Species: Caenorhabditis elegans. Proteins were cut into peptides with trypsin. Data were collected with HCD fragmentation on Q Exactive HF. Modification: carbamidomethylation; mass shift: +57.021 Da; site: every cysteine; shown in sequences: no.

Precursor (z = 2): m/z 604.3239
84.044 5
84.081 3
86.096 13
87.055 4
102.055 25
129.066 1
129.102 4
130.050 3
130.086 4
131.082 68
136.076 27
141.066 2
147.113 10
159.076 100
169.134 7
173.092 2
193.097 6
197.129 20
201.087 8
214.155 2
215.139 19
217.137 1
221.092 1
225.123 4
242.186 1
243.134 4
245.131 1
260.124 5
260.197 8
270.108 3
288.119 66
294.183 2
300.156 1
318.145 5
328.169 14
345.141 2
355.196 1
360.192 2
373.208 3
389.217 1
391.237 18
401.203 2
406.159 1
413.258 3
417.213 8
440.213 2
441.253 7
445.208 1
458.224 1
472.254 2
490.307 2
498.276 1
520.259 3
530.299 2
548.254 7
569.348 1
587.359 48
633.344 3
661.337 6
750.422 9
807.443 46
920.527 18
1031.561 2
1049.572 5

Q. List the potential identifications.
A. SAEIGYPVMLK
Chance of being right: 99%

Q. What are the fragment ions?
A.
84.044: imm(E-H2O)
84.081: imm(K-NH3)
86.096: imm(L/I)
102.055: imm(E)
129.102: y1-H2O
130.086: y1-NH3
131.082: a2
136.076: imm(Y)
141.066: b2-H2O
147.113: y1
159.076: b2
169.134: int(PV-CO)
173.092: int(AE-CO)
193.097: int(GY-CO)
197.129: int(PV)
201.087: int(AE)
215.139: int(EI-CO)
217.137: int(ML-CO)
221.092: int(GY)
225.123: int(EI-H2O)
242.186: y2-H2O
243.134: int(EI)
245.131: int(ML)
260.124: a3
260.197: y2
270.108: b3-H2O
288.119: b3
294.183: y5++
300.156: int(EIG)
318.145: int(GYP)
328.169: int(PVM)
360.192: int(YPV)
373.208: a4
391.237: y3
401.203: b4
417.213: int(GYPV)
440.213: b5-H2O
441.253: int(PVML)
458.224: b5
490.307: y4
587.359: y5
750.422: y6
807.443: y7
920.527: y8
1031.561: y9-H2O
1049.572: y9

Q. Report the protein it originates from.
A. Methylcrotonoyl-CoA carboxylase subunit alpha, mitochondrial (mccc-1, O45430), residues 165 to 175.

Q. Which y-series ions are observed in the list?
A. y1, y2, y3, y4, y5, y6, y7, y8 and y9.